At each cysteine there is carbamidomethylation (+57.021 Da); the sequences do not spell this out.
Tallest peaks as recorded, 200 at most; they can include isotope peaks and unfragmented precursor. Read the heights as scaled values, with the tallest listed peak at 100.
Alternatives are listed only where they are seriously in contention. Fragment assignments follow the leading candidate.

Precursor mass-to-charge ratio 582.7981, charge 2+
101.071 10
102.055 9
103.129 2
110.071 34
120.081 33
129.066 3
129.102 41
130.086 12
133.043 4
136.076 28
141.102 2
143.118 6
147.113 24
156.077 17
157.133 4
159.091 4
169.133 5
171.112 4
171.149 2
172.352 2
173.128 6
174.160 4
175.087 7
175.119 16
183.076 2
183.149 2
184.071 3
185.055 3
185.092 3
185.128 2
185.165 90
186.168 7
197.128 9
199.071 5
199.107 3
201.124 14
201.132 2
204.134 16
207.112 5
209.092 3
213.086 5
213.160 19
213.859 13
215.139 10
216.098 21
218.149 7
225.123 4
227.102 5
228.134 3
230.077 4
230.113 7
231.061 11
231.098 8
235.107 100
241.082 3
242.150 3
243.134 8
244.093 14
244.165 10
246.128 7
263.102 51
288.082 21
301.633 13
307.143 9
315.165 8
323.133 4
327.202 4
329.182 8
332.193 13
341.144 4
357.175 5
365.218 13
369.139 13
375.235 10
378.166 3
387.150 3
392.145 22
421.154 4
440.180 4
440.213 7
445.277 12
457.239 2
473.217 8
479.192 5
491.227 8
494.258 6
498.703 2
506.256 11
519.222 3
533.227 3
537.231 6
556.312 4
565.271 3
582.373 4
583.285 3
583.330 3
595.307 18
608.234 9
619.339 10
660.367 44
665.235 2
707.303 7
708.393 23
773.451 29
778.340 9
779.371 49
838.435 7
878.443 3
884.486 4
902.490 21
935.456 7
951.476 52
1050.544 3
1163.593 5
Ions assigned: {"235.107": "a2", "263.102": "b2", "660.367": "y6", "129.102": "y1-H2O", "120.081": "F immonium", "773.451": "y7", "147.113": "y1", "392.145": "b3", "902.490": "y8", "204.134": "y2", "332.193": "y3", "130.086": "y1-NH3", "445.277": "y4", "101.071": "Q immonium", "102.055": "E immonium", "315.165": "y3-NH3", "329.182": "ISQ internal", "884.486": "y8-H2O", "556.312": "y5-NH3", "457.239": "SQLQ internal"}
Candidate: DFEISQLQGK
Assignment confidence: 70%
Other candidates: DFELSQLQGK [30%]
The sequence fits with Ile and with Leu.

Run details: The sample was obtained from Xenopus laevis. Stage NF60 calvaria cleaned with collagenase/trypsin and dried, chondroitinase-treated, then extracted sequentially with 4 M guanidine (E1) and 0.5 M EDTA (E2). SP3 cleanup and trypsin digestion, reversed-phase nanoLC on UltiMate 3000 with Q Exactive HF-X, HCD. Proteins were proteolysed with trypsin. Run on Q Exactive HF-X. Where isotope peaks gave a fragment's charge, it was converted to its singly charged m/z.